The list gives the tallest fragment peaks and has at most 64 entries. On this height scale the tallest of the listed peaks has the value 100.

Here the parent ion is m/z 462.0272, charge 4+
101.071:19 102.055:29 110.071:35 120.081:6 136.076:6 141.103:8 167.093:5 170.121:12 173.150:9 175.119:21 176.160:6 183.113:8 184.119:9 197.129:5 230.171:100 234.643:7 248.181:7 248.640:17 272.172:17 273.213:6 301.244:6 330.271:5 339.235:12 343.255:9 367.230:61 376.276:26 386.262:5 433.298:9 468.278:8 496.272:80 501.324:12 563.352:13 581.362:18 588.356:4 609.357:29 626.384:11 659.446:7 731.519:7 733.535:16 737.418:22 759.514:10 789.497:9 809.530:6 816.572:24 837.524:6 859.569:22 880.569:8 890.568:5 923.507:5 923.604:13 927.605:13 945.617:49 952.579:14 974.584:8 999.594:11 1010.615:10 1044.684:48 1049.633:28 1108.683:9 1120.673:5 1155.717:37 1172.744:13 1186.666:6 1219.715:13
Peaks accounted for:
y1 +K(tmt): 376.276
y2 +K(tmt): 733.535
y3 +M(ox): 880.569
y5 +VE: 1108.683
b1 +(tmt)-H: 367.230
b1^2: 184.119
b2 +E: 496.272
b2^2: 248.640
b3 +L: 609.357
b4 +Q: 737.418
y3-64: 816.572
y4-64: 945.617
y5-64: 1044.684
y6-64: 1172.744
y6-17: 1219.715
a1: 339.235
a2: 468.278
a3: 581.362
Imm-Q: 101.071
Imm-E: 102.055
Imm-H: 110.071
whole tag: 230.171
Best candidate: (tmt)-HELQVEM(ox)K(tmt)K(tmt) (prob. 0.99)
PTMs: a TMT 6/10/11-plex tag on the N-terminus, oxidation on M7, a TMT 6/10/11-plex tag on K8 and a TMT 6/10/11-plex tag on K9 | Elemental formula: C73[13C]12H144N17[15N]3O22S | Intensity explained: 61% | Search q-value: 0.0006 | Protein match: Protein diaphanous homolog 1 (DIAPH1, O60610) | Taxon: Homo sapiens | Measured neutral mass: 1844.080 Da | Stretches of unproven order: V5-E6

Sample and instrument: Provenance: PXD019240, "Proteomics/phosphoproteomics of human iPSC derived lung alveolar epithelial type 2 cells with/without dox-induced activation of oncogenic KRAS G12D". This sample is of Homo sapiens origin. The enzyme used for digestion was trypsin. The instrument used was Q Exactive HF-X. Charge deconvolution was applied to those fragments whose charge was readable.